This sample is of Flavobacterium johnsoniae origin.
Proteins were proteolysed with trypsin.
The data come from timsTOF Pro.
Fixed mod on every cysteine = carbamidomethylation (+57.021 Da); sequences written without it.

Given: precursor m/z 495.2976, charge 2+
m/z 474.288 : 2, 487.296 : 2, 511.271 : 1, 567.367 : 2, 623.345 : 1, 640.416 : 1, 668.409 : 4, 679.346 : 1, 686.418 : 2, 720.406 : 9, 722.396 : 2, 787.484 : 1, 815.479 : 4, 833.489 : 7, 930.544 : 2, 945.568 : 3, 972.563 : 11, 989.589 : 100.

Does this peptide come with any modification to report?
No modification to report.

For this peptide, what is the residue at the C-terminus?
R = arginine.

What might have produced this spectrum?
* RIPLSTFR: near certain, 99%

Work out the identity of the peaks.
| m/z | ion |
|---|---|
| 623.345 | y5 |
| 720.406 | y6 |
| 833.489 | y7 |
| 567.367 | b5 |
| 668.409 | b6 |
| 815.479 | b7 |
| 640.416 | a6 |
| 787.484 | a7 |
| 989.589 | precursor |

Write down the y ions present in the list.
y5, y6 and y7.

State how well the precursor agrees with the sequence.
The error is -1.2 ppm, given a calculated m/z of 495.2982.

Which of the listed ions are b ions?
b5, b6 and b7.